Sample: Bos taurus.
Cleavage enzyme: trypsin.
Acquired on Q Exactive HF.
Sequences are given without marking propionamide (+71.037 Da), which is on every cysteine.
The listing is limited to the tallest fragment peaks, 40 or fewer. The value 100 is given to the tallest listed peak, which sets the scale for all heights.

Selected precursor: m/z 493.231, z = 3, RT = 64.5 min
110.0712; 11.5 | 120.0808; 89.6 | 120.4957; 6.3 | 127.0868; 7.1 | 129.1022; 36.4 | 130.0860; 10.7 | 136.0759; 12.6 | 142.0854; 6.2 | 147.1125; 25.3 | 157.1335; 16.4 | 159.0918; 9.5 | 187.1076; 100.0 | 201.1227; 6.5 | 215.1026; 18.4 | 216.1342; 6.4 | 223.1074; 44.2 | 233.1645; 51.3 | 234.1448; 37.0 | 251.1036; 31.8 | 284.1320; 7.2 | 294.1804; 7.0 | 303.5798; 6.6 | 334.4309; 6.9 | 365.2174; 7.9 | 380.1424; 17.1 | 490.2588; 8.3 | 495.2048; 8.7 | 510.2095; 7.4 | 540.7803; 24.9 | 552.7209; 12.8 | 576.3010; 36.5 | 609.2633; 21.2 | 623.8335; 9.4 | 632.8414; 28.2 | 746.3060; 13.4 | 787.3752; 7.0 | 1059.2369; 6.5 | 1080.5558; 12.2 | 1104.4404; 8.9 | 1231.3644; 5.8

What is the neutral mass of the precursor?
It is 1476.671 Da, since (m/z − 1.00728) × 3 gives that value.

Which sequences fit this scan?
{"FILDGWHEMDSK": 0.99}

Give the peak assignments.
110.0712 immonium H
120.0808 immonium F
129.1022 y1-H2O
130.0860 y1-NH3
147.1125 y1
159.0918 immonium W
216.1342 y2-H2O
233.1645 a2
234.1448 y2
495.2048 y8^2+
510.2095 internal GWHE
552.7209 y9^2+
609.2633 y5
746.3060 y6
1104.4404 y9